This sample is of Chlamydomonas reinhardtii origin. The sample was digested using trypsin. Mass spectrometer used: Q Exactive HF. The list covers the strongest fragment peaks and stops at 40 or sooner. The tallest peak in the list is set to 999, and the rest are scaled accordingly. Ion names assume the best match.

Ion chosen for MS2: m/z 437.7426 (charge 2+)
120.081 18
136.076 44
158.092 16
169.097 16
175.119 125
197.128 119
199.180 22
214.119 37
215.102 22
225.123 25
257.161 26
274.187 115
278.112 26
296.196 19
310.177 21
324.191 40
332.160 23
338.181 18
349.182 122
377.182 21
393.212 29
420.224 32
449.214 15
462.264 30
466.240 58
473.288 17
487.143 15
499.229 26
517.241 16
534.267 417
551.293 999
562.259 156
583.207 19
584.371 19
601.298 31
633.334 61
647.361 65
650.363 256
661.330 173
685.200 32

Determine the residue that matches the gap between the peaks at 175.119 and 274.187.
Observed difference: 99.068. Matching residue: valine (V). Residue mass: 99.068.

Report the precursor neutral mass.
873.471 Da, obtained as 2 × (m/z − 1.00728).

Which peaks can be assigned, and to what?
175.119: y1; 274.187: y2; 551.293: y4; 650.363: y5; 225.123: b2; 324.191: b3; 601.298: b5; 158.092: y1-NH3; 257.161: y2-NH3; 534.267: y4-NH3; 633.334: y5-NH3; 420.224: b4-H2O; 197.128: a2; 296.196: a3; 214.119: int. VN; 278.112: int. NY; 377.182: int. VNY; 136.076: immonium Y

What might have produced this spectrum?
[-17.0265]-QLVNYVR (confidence 99%)